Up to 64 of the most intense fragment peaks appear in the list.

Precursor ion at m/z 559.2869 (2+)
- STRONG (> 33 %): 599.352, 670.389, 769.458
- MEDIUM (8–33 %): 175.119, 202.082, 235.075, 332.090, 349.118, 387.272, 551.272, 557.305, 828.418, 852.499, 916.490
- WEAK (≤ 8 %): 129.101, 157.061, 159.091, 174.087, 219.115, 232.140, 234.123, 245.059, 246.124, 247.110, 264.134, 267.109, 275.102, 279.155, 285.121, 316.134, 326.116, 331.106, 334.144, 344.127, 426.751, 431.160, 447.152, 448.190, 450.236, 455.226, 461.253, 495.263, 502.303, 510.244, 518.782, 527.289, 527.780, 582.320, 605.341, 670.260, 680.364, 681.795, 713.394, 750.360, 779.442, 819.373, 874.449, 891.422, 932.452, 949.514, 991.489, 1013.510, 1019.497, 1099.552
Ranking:
1. NSM[+15.9949]VAPDIVR | very strong
Mods: oxidation on M3 | Theoretical neutral mass: 1116.5597 Da | Mass error: -0.4 ppm | Intensity explained: 70% | Cleavages seen: 7 of 9 | Protein's organism: Trichoplusia ni | Stretches of unproven order: N1-S2, I8-V9
Ions assigned: 670.389 -> y6+ | 599.352 -> y5+ | 769.458 -> y7+ | 349.118 -> b3+ | 852.499 -> y8-CH4SO+ | 387.272 -> y3+ | 202.082 -> b2+ | 332.090 -> b3-NH3+ | 175.119 -> y1+ | 235.075 -> int. SM[+15.9949] | 916.490 -> y8+ | 247.110 -> int. M[+15.9949]V | 219.115 -> int. M[+15.9949]V-CO | 527.289 -> prec-CH4SO++ | 331.106 -> b3-H2O+ | 448.190 -> b4+ | 334.144 -> int. SM[+15.9949]V | 285.121 -> b3-CH4SO+ | 174.087 -> a2+ | 316.134 -> int. SM[+15.9949]V-H2O | 450.236 -> y8-NH3++ | 582.320 -> y5-NH3+ | 431.160 -> b4-NH3+ | 502.303 -> y4+ | 455.226 -> b5-CH4SO+

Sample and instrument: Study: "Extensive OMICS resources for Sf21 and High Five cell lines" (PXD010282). The study's record names Spodoptera frugiperda and Trichoplusia ni. Sample conditions: strain: High Five; material: cells; extract: tryptic peptides, high pH reversed-phase prefractionated; method: MaxQuant Andromeda peak list, HCD FTMS. Proteins were cut into peptides with trypsin. These are deconvoluted peaks, so an ion of higher charge, the precursor included, can appear at its 1+ m/z.